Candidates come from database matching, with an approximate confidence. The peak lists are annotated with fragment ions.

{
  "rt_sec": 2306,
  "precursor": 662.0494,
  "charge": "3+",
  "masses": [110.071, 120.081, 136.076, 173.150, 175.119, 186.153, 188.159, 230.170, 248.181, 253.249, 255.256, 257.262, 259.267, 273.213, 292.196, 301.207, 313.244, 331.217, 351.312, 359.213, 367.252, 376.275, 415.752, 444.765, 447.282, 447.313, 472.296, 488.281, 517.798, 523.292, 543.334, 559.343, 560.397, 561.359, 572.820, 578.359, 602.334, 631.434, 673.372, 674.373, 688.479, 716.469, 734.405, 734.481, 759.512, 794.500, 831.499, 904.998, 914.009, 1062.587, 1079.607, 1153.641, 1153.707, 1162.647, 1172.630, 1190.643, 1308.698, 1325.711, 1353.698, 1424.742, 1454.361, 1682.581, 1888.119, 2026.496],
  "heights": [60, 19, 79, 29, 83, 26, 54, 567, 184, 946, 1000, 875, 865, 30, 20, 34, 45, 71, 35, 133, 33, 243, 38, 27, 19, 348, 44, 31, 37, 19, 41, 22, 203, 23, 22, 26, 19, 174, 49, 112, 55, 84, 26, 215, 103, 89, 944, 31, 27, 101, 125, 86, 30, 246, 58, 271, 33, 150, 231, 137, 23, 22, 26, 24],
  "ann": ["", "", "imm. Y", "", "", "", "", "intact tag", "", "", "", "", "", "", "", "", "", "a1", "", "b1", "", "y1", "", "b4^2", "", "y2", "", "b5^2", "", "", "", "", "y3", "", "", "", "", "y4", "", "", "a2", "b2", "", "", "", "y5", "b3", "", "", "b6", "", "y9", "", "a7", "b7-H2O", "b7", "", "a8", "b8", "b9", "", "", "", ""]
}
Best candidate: [TMT6plex]-EK[TMT6plex]N[Deamidated]GSSQYAIAK[TMT6plex]
Match confidence: 0.99
Mods: a TMT 6/10/11-plex tag on the N-terminus, a TMT 6/10/11-plex tag on K2, deamidation on N3 and a TMT 6/10/11-plex tag on K12; Molecular formula: C79[13C]12H149N18[15N]3O27; Explained intensity: 44%; Bonds covered: 11 of 11; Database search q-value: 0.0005; Precursor neutral mass: 1983.126 Da; Order not shown by the fragments: none

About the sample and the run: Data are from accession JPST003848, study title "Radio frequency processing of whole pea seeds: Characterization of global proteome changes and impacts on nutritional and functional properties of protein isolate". The sample was sourced from Lathyrus oleraceus subsp. oleraceus. Sample details: material: seed protein isolate. The protein sample was treated with trypsin for digestion. Measurements were performed with Q Exactive as the instrument.